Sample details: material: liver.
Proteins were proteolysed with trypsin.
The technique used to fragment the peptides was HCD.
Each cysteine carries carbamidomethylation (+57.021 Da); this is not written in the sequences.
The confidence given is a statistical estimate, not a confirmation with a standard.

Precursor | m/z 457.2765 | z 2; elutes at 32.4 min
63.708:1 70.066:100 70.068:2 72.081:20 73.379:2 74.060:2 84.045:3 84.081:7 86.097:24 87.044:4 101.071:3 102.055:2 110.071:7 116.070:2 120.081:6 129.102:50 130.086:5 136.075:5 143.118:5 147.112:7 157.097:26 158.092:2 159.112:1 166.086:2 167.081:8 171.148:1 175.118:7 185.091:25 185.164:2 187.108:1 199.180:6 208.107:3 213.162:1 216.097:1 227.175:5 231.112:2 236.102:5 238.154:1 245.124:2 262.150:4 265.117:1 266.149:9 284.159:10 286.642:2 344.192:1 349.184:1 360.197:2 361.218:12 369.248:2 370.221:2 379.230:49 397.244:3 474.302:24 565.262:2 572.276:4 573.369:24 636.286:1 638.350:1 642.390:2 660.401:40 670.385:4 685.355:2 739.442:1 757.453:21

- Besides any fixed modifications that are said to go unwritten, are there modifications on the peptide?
  No reportable modification.

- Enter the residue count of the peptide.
  The peptide is 9 residues long.

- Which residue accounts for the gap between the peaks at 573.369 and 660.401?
  The spacing comes out at 87.032. That corresponds to serine (S), residue mass 87.032.

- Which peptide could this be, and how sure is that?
  GVPSVIVSR (confidence 99%)

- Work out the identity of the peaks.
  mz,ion
70.066,imm(P)
72.081,imm(V)
86.097,imm(L/I)
129.102,a2
157.097,b2
158.092,y1-NH3
159.112,internal SV-CO
167.081,internal PS-H2O
175.118,y1
185.091,internal PS
187.108,internal SV
245.124,y2-NH3
262.150,y2
266.149,internal VPS-H2O
284.159,internal VPS
344.192,y3-NH3
361.218,y3
370.221,y7-H2O 2+
379.230,y7 2+
397.244,internal PSVI
474.302,y4
573.369,y5
642.390,y6-H2O
660.401,y6
757.453,y7